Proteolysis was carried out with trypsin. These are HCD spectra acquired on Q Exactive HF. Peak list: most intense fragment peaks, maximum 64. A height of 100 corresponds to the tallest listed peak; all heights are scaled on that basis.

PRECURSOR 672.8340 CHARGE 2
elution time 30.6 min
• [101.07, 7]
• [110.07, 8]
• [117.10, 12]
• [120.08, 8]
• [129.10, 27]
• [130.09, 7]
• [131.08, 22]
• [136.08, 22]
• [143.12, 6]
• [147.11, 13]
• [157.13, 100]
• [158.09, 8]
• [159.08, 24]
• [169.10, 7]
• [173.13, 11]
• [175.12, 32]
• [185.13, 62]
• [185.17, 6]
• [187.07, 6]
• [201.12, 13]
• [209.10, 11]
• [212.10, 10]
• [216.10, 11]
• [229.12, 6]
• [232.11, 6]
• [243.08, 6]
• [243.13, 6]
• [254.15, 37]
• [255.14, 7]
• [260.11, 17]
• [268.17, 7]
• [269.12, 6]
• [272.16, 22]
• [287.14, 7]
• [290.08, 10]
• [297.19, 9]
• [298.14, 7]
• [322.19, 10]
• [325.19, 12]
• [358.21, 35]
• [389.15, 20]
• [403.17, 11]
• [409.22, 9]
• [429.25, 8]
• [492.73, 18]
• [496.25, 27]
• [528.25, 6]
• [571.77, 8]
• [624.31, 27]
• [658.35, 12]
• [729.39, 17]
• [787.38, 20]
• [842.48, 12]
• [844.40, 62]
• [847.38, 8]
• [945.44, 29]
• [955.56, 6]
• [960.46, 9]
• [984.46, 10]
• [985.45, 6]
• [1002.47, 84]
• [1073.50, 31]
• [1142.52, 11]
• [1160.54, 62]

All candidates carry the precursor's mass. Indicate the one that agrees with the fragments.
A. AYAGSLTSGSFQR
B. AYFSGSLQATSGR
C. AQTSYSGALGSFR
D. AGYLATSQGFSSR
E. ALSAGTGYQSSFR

Candidate E. Matched b and y ions: 1 for A, 1 for B, 3 for C, 2 for D and 13 for E.

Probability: 0.99
Fragment assignments: {"101.07": "imm. Q", "120.08": "imm. F", "131.08": "internal SA-CO", "136.08": "imm. Y", "157.13": "a2+", "158.09": "y1-NH3+", "159.08": "internal SA", "173.13": "internal LS-CO", "175.12": "y1+", "185.13": "b2+", "201.12": "internal LS", "216.10": "internal QS", "254.15": "b3-H2O+", "272.16": "b3+", "287.14": "internal AGTG", "322.19": "y2+", "325.19": "b4-H2O+", "409.22": "y3+", "492.73": "y9-H2O++", "496.25": "y4+", "528.25": "y10-H2O++", "571.77": "y11-H2O++", "624.31": "y5+", "787.38": "y6+", "844.40": "y7+", "945.44": "y8+", "984.46": "y9-H2O+", "985.45": "y9-NH3+", "1002.47": "y9+", "1073.50": "y10+", "1142.52": "y11-H2O+", "1160.54": "y11+"}